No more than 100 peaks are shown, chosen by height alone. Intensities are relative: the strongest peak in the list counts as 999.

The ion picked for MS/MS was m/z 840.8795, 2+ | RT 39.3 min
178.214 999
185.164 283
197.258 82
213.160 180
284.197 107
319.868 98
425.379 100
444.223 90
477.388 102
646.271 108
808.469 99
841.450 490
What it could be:
1. IVAC[Carbamidomethyl]DGK[GG]NTGSNTTE (confidence 0.60)
Measured neutral mass: 1679.744 Da
Fragment assignments: 185.164 a2; 213.160 b2; 284.197 b3; 444.223 b4

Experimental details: The biological source of the sample is Homo sapiens. Experimental condition: strain: HEK293T; material: cells; genotype: mysterin wild type overexpression; extract: K-ε-GG ubiquitin remnant peptide enrichment. Proteolytic enzyme: trypsin. Peptides were fragmented with HCD and the spectra were recorded on Orbitrap Fusion Lumos.